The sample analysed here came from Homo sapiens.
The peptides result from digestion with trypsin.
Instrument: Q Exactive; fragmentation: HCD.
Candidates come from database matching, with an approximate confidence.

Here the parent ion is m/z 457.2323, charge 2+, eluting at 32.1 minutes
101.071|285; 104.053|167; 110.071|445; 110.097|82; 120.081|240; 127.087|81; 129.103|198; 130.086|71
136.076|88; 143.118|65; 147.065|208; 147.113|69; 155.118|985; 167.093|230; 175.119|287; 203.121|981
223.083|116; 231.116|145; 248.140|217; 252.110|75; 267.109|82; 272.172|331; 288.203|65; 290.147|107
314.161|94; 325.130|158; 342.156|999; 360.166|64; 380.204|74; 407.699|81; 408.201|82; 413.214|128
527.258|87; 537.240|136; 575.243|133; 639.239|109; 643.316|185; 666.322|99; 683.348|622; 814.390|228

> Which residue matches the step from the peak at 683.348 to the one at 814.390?
Here the gap is 131.042, a match for methionine (M) with its residue mass of 131.040.

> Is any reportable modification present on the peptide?
No modifications to list.

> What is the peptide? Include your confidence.
VMGVNHEK [99%]

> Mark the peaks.
203.12: a2, 683.35: y6, 110.07: imm(H), 814.39: y7, 129.10: y1-H2O, 104.05: imm(M), 231.12: b2, 413.21: y3, 666.32: y6-NH3, 527.26: y4, 408.20: internal-GVNH, 407.70: y7 2+, 130.09: y1-NH3, 147.11: y1

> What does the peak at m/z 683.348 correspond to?
The peak at m/z 683.348 is the ion y6, which here means the last 6 residues (GVNHEK), charge 1+.